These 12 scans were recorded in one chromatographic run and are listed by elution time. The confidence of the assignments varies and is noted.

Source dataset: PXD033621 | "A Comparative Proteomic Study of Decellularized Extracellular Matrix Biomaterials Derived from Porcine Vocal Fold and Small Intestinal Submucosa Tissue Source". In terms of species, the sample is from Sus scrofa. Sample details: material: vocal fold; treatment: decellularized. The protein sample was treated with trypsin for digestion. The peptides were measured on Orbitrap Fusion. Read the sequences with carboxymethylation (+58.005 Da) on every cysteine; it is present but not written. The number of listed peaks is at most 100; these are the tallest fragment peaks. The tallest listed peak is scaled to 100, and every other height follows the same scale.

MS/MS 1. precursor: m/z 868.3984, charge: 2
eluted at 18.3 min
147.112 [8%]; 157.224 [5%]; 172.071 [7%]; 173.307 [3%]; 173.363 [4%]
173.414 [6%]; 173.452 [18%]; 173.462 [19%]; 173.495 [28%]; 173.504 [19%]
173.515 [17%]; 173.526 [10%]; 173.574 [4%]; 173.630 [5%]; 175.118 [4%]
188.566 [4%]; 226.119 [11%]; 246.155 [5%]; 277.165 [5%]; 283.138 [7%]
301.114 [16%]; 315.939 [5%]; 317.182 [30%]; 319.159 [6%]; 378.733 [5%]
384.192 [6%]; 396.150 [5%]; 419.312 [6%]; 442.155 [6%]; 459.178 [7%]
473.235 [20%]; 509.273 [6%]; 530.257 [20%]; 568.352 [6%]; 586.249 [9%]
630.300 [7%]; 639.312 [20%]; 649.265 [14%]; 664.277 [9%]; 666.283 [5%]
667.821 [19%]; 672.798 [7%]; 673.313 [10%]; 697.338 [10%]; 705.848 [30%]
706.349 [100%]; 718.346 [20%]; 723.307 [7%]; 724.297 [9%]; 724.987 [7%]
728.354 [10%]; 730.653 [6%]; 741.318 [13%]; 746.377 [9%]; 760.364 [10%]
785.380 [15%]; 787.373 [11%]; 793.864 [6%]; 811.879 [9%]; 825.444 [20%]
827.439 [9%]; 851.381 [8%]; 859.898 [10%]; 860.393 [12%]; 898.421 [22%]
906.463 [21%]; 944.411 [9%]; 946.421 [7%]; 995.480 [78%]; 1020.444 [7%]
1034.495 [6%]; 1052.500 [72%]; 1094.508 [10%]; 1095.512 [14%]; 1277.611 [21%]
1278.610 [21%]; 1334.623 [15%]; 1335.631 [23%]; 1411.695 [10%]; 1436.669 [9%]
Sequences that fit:
1. NGETGPQGPP[Oxidation]GPTGPGGDK (prob. 75%)
Ions assigned: 147.112 y1; 172.071 b2; 226.119 PQ internal; 283.138 GPQ internal; 301.114 b3; 319.159 y3; 384.192 y9-H2O²⁺; 442.155 b5-NH3; 459.178 b5; 473.235 y5; 530.257 y6; 630.300 y14-H2O²⁺; 639.312 y14²⁺; 666.283 b7-H2O; 667.821 y15²⁺; 718.346 y16²⁺; 723.307 b8-H2O; 724.297 b8-NH3; 728.354 y8; 741.318 b8; 785.380 y9; 859.898 precursor-NH3²⁺; 860.393 precursor-NH3²⁺ M+1; 898.421 y10; 995.480 y11; 1034.495 y12-H2O; 1052.500 y12; 1277.611 y14; 1278.610 y14 M+1; 1334.623 y15; 1335.631 y15 M+1

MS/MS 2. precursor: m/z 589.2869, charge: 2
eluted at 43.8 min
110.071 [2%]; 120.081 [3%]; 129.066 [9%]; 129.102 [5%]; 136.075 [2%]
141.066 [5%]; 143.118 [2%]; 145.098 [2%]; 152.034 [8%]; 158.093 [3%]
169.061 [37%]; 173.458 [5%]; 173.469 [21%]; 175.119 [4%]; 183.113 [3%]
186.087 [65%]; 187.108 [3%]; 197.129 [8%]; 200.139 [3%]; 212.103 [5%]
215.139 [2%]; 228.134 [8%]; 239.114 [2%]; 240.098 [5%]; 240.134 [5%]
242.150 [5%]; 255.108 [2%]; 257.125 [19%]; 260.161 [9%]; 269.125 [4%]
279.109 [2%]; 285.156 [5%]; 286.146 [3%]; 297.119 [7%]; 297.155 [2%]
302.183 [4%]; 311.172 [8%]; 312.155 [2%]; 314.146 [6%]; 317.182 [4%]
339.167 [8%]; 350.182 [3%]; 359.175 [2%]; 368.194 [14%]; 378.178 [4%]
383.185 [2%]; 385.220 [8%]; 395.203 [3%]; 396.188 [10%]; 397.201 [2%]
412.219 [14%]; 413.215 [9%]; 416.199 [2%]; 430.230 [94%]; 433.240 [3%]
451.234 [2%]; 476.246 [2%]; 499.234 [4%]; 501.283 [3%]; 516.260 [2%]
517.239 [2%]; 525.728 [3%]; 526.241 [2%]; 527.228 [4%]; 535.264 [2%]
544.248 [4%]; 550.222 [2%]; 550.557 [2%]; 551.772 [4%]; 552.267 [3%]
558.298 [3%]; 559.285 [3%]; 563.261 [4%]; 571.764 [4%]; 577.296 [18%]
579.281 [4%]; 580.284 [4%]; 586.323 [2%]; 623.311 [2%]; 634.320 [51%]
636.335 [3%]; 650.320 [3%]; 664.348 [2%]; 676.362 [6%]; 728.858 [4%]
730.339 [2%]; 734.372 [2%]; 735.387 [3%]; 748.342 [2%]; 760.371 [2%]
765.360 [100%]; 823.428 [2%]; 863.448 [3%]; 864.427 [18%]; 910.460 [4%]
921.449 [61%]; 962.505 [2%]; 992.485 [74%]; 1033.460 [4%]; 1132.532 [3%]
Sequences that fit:
1. GQAGVMGFP[Oxidation]GP[Oxidation]K (prob. 75%)
Ions assigned: 120.081 immonium F; 129.066 AG internal; 129.102 y1-H2O; 158.093 a2; 169.061 b2-NH3; 186.087 b2; 228.134 AGV internal; 239.114 b3-H2O; 240.098 b3-NH3; 242.150 y2-H2O; 257.125 b3; 260.161 y2; 297.119 b4-NH3; 314.146 b4; 317.182 y3; 359.175 AGVM internal; 383.185 y7²⁺; 385.220 a5; 395.203 b5-H2O; 396.188 b5-NH3; 412.219 y4-H2O; 413.215 b5; 430.230 y4; 526.241 b6-H2O; 527.228 b6-NH3; 552.267 y11-NH3²⁺; 577.296 y5; 580.284 precursor-H2O²⁺; 634.320 y6; 730.339 b8-H2O; 748.342 b8; 765.360 y7; 864.427 y8; 921.449 y9; 992.485 y10

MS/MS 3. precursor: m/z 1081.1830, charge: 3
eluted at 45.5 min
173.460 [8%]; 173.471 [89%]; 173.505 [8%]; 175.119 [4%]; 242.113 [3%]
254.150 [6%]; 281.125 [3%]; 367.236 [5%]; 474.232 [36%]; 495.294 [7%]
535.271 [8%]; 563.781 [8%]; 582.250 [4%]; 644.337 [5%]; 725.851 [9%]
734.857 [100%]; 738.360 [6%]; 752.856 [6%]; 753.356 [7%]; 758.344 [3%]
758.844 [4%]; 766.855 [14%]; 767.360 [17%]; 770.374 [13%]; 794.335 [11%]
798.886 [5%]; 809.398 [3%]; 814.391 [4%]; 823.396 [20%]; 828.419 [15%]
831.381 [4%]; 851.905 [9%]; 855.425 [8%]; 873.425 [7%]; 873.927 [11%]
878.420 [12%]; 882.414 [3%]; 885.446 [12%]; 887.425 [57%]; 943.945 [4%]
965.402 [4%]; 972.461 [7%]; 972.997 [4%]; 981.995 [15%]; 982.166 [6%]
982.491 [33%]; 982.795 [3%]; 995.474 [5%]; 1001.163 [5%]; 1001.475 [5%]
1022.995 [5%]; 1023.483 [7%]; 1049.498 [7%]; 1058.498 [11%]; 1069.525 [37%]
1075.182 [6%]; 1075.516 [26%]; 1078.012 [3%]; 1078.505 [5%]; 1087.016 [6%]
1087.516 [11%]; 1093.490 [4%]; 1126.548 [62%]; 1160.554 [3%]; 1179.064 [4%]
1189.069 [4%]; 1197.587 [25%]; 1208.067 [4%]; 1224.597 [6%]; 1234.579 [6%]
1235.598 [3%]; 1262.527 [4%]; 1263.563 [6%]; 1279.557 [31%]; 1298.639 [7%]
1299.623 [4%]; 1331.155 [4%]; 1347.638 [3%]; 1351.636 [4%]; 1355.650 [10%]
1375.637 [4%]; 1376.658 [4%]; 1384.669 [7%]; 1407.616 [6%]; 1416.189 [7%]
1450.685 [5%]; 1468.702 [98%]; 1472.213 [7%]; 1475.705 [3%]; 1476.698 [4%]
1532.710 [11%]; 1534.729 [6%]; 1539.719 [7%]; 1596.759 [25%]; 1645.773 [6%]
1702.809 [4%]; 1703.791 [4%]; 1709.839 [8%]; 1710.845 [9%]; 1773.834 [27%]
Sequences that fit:
1. GPSGP[Oxidation]P[Oxidation]GPDGNKGEPGVLGAP[Oxidation]GTAGPSGPSGLP[Oxidation]GER (prob. 65%)
2. GPSGPP[Oxidation]GP[Oxidation]DGNKGEPGVLGAP[Oxidation]GTAGPSGPSGLP[Oxidation]GER (prob. 10%)
Too few site-determining ions to place the modification firmly.
Ions assigned for the leading candidate: 175.119 y1; 242.113 b3; 254.150 PGV internal; 281.125 b4-H2O; 367.236 PGVL internal; 474.232 y4; 495.294 PGVLGA internal; 535.271 y11²⁺; 563.781 y12²⁺; 582.250 b7; 644.337 y6; 725.851 y16-H2O²⁺; 734.857 y16²⁺; 758.344 b17-NH3²⁺; 758.844 b17-NH3²⁺ M+1; 766.855 b17²⁺; 767.360 b17²⁺ M+1; 770.374 y17²⁺; 794.335 b9; 798.886 y18²⁺; 814.391 b18-H2O²⁺; 823.396 b18²⁺; 828.419 y8; 851.905 b19²⁺; 855.425 y19²⁺; 878.420 b20-H2O²⁺; 885.446 y9; 887.425 b20²⁺; 943.945 b21²⁺; 965.402 b11; 972.461 y10; 972.997 y22-H2O²⁺; 981.995 y22²⁺; 982.491 y22²⁺ M+1; 1022.995 b23²⁺; 1049.498 b24-H2O²⁺; 1058.498 b24²⁺; 1069.525 y11; 1075.182 precursor-H2O³⁺; 1075.516 precursor-NH3³⁺; 1078.012 b25-H2O²⁺; 1078.505 b25-NH3²⁺; 1087.016 b25²⁺; 1087.516 b25²⁺ M+1; 1093.490 b12; 1126.548 y12; 1179.064 b27²⁺; 1197.587 y13; 1224.597 y27²⁺; 1262.527 b14-NH3; 1279.557 b14; 1298.639 y14; 1299.623 b30²⁺; 1355.650 y15; 1375.637 b32-H2O²⁺; 1384.669 b32²⁺; 1450.685 y16-H2O; 1468.702 y16; 1472.213 y32²⁺; 1532.710 b17; 1539.719 y17; 1596.759 y18; 1645.773 b18; 1702.809 b19; 1709.839 y19; 1710.845 y19 M+1; 1773.834 b20

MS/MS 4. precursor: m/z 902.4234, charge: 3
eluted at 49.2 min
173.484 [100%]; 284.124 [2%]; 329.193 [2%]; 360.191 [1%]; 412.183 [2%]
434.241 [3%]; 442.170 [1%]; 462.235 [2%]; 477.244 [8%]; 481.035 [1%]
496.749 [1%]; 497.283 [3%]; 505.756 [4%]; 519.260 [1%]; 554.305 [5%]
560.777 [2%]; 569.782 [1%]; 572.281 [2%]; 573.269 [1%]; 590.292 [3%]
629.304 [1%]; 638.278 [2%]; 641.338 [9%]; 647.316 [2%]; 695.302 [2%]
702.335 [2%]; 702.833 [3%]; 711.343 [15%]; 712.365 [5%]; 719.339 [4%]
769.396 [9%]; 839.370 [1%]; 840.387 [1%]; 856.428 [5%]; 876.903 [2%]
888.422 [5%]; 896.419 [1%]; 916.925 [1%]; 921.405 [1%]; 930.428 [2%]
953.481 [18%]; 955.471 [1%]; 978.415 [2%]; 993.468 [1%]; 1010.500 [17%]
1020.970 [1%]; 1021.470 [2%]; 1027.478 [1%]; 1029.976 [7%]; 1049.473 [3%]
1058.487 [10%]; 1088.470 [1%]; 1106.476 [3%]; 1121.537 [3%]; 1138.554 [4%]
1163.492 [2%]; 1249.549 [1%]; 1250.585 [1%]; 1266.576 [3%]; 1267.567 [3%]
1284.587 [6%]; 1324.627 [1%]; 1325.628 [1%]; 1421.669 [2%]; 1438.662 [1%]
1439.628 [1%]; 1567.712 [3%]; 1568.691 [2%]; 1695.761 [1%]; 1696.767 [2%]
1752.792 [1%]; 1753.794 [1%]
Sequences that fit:
1. GFSGLQGP[Oxidation]P[Oxidation]GPP[Oxidation]GSPGEQGPSGASGPAGPR (prob. 70%)
Ions assigned: 284.124 GP[Oxidation]P[Oxidation] internal; 329.193 y3; 412.183 QGP[Oxidation]P[Oxidation] internal; 434.241 a5; 462.235 b5; 477.244 y11²⁺; 496.749 y12-H2O²⁺; 497.283 y5; 505.756 y12²⁺; 554.305 y6; 560.777 y13-H2O²⁺; 569.782 y13²⁺; 572.281 b6-H2O; 573.269 b6-NH3; 590.292 b6; 629.304 b7-H2O; 641.338 y7; 647.316 b7; 702.335 y16-H2O²⁺; 702.833 y16-NH3²⁺; 711.343 y16²⁺; 769.396 y9; 856.428 y10; 888.422 y20²⁺; 896.419 precursor-H2O³⁺; 916.925 y21²⁺; 930.428 b10; 953.481 y11; 993.468 y12-NH3; 1010.500 y12; 1020.970 y23-H2O²⁺; 1021.470 y23-NH3²⁺; 1027.478 b11; 1029.976 y23²⁺; 1049.473 y24-H2O²⁺; 1058.487 y24²⁺; 1121.537 y13-NH3; 1138.554 y13; 1250.585 y14-NH3; 1266.576 b14-H2O; 1267.567 b14-NH3; 1284.587 b14; 1324.627 y15; 1325.628 y15 M+1; 1421.669 y16; 1438.662 b16; 1567.712 b17; 1695.761 b18; 1696.767 b18 M+1; 1752.792 b19; 1753.794 b19 M+1

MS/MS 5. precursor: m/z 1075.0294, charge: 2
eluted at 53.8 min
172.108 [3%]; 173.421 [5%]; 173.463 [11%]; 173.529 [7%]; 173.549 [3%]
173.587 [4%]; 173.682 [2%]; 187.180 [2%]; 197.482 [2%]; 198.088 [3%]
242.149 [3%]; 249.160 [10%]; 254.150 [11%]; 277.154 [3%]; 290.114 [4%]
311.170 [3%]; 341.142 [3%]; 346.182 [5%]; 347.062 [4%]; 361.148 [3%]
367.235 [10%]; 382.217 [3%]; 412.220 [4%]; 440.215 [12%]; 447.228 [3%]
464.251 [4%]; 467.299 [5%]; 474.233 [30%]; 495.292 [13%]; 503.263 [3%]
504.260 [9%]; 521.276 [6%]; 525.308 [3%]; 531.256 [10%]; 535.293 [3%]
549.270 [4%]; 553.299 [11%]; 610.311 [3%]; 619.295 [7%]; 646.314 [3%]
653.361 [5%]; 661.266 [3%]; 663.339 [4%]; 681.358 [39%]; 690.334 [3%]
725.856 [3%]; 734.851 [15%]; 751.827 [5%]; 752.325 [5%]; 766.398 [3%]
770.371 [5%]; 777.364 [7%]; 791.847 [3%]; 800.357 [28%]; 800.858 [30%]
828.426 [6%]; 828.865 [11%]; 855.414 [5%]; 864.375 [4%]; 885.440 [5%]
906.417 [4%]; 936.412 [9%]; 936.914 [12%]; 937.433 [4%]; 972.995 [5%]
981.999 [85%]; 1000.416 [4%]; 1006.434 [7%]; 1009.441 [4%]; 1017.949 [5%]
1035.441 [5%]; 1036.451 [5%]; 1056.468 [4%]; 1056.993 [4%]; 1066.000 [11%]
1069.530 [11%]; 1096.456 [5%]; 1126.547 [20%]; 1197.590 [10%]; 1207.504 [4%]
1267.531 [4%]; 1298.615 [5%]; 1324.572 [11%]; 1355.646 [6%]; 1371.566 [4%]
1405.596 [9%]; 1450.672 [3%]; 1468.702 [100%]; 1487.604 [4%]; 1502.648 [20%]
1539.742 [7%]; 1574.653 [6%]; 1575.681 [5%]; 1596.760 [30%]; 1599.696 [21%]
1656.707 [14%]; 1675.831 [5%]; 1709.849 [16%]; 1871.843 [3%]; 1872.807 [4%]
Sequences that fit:
1. GEPGVLGAP[Oxidation]GTAGPSGPSGLP[Oxidation]GER (prob. 75%)
Ions assigned: 242.149 LGA internal; 254.150 PGV internal; 341.142 b4; 367.235 PGVL internal; 412.220 a5; 440.215 b5; 474.233 y4; 495.292 PGVLGA internal; 535.293 b6-H2O; 553.299 b6; 610.311 b7; 653.361 a8; 663.339 b8-H2O; 681.358 b8; 725.856 y16-H2O²⁺; 734.851 y16²⁺; 770.371 y17²⁺; 828.426 y8; 855.414 y19²⁺; 885.440 y9; 972.995 y22-H2O²⁺; 981.999 y22²⁺; 1069.530 y11; 1126.547 y12; 1197.590 y13; 1298.615 y14; 1355.646 y15; 1450.672 y16-H2O; 1468.702 y16; 1539.742 y17; 1596.760 y18; 1675.831 b20; 1709.849 y19

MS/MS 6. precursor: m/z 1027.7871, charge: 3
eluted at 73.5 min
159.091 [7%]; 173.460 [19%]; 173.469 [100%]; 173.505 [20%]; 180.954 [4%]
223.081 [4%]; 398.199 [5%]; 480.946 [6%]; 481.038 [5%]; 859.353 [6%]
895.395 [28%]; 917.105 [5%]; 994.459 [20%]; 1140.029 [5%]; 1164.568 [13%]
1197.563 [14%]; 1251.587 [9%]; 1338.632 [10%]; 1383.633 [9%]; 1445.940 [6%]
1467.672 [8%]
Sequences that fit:
1. WEENEN[Deamidated]GRCPQLVESSGLVNEQYEGR (prob. 85%)
Molecular formula: C128H193N37O50S
Error: -0.7 ppm
Order not fixed by the main ion series: W1-E2, E3-E5, G7-V13, G17-L18, N20-R26
Ions assigned: 159.091 immonium W; 895.395 y7; 994.459 y8; 1140.029 y20²⁺; 1164.568 y10; 1197.563 y21²⁺; 1251.587 y11; 1338.632 y12; 1383.633 y24²⁺; 1467.672 y13

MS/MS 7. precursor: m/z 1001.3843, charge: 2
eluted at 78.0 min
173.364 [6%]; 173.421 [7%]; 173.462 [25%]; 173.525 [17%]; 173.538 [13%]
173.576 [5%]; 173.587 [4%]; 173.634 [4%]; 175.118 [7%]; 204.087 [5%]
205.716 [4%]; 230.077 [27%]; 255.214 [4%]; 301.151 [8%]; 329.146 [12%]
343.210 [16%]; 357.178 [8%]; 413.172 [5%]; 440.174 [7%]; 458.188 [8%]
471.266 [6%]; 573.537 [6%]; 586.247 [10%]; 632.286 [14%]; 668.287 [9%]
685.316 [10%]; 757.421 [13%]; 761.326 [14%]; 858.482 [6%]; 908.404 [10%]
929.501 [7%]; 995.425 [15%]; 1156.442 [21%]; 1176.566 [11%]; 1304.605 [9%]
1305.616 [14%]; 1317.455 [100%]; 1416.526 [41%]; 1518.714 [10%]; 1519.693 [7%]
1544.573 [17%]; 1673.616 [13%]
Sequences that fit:
1. NN[Deamidated]VEQVCCSFECQPAR (prob. 55%)
2. N[Deamidated]NVEQVCCSFECQPAR (prob. 45%)
Too few site-determining ions to place the modification firmly.
Ions assigned for the leading candidate: 175.118 y1; 230.077 b2; 301.151 a3; 329.146 b3; 343.210 y3; 357.178 VEQ internal; 440.174 b4-H2O; 458.188 b4; 471.266 y4; 586.247 b5; 632.286 y5; 668.287 b6-NH3; 685.316 b6; 761.326 y6; 908.404 y7; 995.425 y8; 1156.442 y9; 1317.455 y10; 1416.526 y11; 1544.573 y12; 1673.616 y13

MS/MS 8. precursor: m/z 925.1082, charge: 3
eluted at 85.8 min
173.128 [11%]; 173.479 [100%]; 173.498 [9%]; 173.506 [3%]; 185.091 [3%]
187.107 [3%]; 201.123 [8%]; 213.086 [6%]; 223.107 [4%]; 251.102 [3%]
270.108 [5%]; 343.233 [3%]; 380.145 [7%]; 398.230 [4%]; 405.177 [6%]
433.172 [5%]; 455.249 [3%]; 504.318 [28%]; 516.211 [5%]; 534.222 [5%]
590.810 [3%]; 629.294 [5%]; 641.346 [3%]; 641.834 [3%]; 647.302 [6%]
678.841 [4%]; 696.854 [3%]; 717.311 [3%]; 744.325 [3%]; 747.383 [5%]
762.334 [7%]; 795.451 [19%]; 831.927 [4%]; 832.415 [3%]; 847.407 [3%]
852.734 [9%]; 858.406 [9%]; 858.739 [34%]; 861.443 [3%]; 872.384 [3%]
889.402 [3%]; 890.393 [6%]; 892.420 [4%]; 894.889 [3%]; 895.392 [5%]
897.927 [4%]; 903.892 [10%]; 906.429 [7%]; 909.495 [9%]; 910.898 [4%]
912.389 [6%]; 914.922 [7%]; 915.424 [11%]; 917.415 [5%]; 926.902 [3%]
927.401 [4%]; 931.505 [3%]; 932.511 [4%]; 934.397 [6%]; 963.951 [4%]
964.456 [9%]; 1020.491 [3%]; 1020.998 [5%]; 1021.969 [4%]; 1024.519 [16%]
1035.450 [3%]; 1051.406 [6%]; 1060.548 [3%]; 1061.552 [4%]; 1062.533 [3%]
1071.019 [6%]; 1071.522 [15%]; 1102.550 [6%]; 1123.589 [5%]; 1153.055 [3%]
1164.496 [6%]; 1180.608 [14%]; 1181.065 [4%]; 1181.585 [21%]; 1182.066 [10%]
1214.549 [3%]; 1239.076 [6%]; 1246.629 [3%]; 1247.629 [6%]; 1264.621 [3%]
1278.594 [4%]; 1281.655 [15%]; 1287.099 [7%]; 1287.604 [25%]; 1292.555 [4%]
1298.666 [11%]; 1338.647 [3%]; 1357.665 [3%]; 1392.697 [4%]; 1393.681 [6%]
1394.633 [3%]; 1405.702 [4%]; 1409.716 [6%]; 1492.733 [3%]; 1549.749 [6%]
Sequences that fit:
1. VTPN[Deamidated]GYTLDQCIQTGVDNPGHPFIK (prob. 95%)
Molecular formula: C122H185N31O41S
Error: -1.3 ppm
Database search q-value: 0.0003
Order not fixed by the main ion series: V1-T2, P3-N4, G5-Y6, Q10-I12, P19-H21, P22-K25
Ions assigned: 173.128 a2; 201.123 b2; 270.108 PN[Deamidated]G internal; 398.230 y7²⁺; 433.172 PN[Deamidated]GY internal; 455.249 y8²⁺; 504.318 y4; 534.222 PN[Deamidated]GYT internal; 590.810 y11²⁺; 647.302 PN[Deamidated]GYTL internal; 696.854 y13-NH3²⁺; 717.311 b7-NH3; 795.451 y7; 858.406 y23³⁺; 897.927 y16-NH3²⁺; 906.429 y16²⁺; 909.495 y8; 963.951 y17²⁺; 1020.491 y18²⁺; 1020.998 y18²⁺ M+1; 1024.519 y9; 1071.019 y19²⁺; 1123.589 y10; 1180.608 y11; 1181.065 y21²⁺; 1264.621 y12-NH3; 1278.594 y23-NH3²⁺; 1281.655 y12; 1287.099 y23²⁺; 1392.697 y13-NH3; 1409.716 y13

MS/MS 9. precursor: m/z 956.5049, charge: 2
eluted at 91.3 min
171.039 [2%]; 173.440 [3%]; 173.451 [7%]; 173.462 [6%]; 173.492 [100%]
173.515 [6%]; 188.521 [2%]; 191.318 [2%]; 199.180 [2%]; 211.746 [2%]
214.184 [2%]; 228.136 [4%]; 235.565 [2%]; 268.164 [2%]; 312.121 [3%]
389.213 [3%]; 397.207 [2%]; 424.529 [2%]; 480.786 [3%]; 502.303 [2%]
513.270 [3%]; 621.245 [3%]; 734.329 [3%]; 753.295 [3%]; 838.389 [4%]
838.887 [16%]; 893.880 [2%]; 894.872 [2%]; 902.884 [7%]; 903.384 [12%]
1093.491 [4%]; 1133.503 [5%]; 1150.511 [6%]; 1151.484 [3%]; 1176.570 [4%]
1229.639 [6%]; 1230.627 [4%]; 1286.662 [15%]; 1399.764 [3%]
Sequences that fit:
1. INLDGLGPDN[Deamidated]TVTVIAGNK (prob. 80%)
Ions assigned: 228.136 b2; 389.213 y4; 502.303 y5; 513.270 b5; 1229.639 y12; 1286.662 y13; 1399.764 y14

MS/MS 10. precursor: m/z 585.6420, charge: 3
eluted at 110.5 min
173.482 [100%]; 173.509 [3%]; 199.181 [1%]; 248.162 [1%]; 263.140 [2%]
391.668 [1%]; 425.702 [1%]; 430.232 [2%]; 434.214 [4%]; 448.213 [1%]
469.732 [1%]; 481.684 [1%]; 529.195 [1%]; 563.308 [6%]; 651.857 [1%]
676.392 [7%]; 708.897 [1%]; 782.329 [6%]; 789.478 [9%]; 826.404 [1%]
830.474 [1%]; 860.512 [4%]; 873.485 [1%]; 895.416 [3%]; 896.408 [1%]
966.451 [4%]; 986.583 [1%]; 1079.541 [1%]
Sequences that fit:
1. N[Deamidated]GGLGHMNIALLSDLTK (prob. 75%)
2. NGGLGHMN[Deamidated]IALLSDLTK (prob. 10%)
Too few site-determining ions to place the modification firmly.
Ions assigned for the leading candidate: 248.162 y2; 391.668 b8²⁺; 448.213 b9²⁺; 563.308 y5; 676.392 y6; 782.329 b8; 789.478 y7; 860.512 y8; 895.416 b9; 966.451 b10; 1079.541 b11

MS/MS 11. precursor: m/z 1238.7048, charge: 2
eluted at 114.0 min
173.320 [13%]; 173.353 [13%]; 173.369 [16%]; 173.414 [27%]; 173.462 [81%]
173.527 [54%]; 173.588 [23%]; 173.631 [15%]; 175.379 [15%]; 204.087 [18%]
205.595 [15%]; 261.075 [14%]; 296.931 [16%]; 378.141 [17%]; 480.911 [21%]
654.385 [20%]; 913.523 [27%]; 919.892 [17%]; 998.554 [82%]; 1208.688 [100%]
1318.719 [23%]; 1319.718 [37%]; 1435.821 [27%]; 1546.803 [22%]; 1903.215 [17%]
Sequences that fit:
1. VTSASILQLQVQPLPN[Deamidated]GQELLVK (prob. 40%)
Ions assigned: 654.385 b7-H2O; 913.523 b9; 998.554 y9; 1208.688 y11; 1318.719 y12-H2O; 1319.718 y12-NH3; 1435.821 y13

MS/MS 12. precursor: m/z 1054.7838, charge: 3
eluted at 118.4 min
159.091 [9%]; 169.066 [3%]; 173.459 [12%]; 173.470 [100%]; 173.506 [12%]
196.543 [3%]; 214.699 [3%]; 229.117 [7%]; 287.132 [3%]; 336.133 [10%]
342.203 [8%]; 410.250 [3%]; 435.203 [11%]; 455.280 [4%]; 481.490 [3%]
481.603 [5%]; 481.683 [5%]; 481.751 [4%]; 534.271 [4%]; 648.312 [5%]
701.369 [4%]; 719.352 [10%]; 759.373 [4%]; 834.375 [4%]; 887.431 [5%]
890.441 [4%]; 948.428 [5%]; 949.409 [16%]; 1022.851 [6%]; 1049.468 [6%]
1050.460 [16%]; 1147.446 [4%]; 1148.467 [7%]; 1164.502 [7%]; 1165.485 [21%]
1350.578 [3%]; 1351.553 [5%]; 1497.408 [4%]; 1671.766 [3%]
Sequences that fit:
1. VEILYQGSWGTVCDDSWDTN[Deamidated]DANVVCR (prob. 90%)
Molecular formula: C134H196N34O51S2
Error: +2.1 ppm
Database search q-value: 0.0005
Order not fixed by the main ion series: V1-E2, Y5-S16, C26-R27
Ions assigned: 159.091 immonium W; 229.117 b2; 336.133 y2; 342.203 b3; 435.203 y3; 455.280 b4; 534.271 y4; 648.312 y5; 719.352 y6; 834.375 y7; 949.409 y8; 1050.460 y9; 1147.446 y10-H2O; 1148.467 y10-NH3; 1165.485 y10; 1351.553 y11